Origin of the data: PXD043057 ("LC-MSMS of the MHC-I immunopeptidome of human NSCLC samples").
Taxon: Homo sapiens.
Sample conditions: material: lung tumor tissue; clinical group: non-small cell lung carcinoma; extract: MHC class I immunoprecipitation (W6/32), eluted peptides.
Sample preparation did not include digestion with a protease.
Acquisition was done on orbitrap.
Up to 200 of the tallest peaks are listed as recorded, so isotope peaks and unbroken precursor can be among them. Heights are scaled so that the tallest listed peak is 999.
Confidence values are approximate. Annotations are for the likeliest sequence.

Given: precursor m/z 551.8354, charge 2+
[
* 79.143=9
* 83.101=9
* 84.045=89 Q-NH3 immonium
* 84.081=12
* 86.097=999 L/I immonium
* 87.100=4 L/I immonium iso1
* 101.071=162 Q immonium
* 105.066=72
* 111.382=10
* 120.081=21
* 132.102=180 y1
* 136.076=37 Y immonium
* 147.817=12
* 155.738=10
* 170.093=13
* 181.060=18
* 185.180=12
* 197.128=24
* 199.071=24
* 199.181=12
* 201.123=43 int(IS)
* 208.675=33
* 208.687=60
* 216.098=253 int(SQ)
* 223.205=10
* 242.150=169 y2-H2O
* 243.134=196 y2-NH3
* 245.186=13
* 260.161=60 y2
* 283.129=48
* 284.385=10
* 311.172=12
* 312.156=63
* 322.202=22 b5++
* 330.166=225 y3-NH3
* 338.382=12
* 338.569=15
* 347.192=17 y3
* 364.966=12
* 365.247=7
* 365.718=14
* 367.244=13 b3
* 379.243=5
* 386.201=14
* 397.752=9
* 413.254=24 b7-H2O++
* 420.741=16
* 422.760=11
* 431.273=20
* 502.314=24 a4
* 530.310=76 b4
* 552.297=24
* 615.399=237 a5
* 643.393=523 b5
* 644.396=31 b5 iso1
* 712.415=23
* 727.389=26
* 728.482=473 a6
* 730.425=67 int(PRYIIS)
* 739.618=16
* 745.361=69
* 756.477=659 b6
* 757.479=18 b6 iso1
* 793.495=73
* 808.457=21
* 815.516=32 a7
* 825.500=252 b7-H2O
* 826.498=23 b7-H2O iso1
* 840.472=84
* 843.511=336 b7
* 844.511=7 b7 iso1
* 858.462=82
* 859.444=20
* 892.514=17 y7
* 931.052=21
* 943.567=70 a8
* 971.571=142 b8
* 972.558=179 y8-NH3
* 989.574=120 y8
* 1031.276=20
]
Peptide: IPRYIISQL 0.99
Modified residues: none
Precursor mass error: +1.5 ppm
Bonds covered: 8 of 8
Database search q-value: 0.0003
Protein: Microtubule-associated serine/threonine-protein kinase 4 (MAST4, O15021)
Protein positions: 514-522
Observed mass: 1101.656 Da
Stretches of unproven order: none